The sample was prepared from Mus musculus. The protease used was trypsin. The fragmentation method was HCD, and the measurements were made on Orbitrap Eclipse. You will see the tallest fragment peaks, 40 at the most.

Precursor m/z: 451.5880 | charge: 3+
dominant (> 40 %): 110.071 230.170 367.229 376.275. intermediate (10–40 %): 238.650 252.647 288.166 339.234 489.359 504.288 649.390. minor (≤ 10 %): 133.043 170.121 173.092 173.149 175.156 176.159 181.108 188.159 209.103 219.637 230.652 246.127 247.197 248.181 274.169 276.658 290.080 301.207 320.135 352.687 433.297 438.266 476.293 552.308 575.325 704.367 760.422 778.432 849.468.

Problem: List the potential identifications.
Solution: (+229.16)-HHAEC(+57.02)LK(+229.16)
Confidence in the match: 0.99

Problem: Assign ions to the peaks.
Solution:
376.275 → y1 +K(+229.16)
489.359 → y2 +L
649.390 → y3 +C(+57.02)
778.432 → y4 +E
849.468 → y5 +A
367.229 → b1 +(+229.16)-H
504.288 → b2 +H
252.647 → b2(2+)
575.325 → b3 +A
288.166 → b3(2+)
704.367 → b4 +E
352.687 → b4(2+)
760.422 → y4-H2O
339.234 → a1
476.293 → a2
181.108 → internal HA-CO
209.103 → internal HA
290.080 → internal EC(+57.02)
110.071 → immonium H
133.043 → immonium C(cam)
230.170 → whole tag

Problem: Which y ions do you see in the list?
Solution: y1, y2, y3, y4 and y5.